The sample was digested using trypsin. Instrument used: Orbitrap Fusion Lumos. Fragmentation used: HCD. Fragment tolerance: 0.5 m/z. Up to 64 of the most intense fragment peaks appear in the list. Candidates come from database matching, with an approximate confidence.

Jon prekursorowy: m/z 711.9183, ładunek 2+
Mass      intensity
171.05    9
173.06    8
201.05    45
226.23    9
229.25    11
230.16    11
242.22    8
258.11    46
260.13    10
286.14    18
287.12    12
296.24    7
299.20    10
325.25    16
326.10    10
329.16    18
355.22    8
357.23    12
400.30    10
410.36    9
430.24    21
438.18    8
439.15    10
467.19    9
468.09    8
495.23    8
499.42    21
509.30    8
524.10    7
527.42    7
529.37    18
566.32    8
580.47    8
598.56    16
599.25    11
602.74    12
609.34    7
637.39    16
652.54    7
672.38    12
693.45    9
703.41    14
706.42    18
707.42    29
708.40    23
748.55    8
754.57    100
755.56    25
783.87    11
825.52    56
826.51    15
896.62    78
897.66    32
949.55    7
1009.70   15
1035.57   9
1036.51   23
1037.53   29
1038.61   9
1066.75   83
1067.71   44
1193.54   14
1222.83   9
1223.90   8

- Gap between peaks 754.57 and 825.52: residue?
  The interval measures 70.95 and matches alanine (A), residue mass 71.04.

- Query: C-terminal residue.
  K, lysine.

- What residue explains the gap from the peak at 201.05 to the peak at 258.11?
  The separation is 57.06, consistent with glycine (G) at residue mass 57.02.

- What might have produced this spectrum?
  AEGVGLAAPQVGILK - 0.99

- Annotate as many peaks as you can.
  260.13,y2
430.24,y4
529.37,y5
754.57,y7
825.52,y8
896.62,y9
1009.70,y10
1066.75,y11
1222.83,y13
201.05,b2
258.11,b3
357.23,b4
527.42,b6
242.22,y2-H2O
355.22,y3-H2O
509.30,b6-H2O
580.47,b7-H2O
748.55,b9-H2O
173.06,a2
329.16,a4
499.42,a6
755.56,y7 isotope
826.51,y8 isotope
897.66,y9 isotope
1067.71,y11 isotope
1223.90,y13 isotope

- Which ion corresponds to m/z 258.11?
  m/z 258.11 is b3: the first 3 residues (AEG), charge 1+.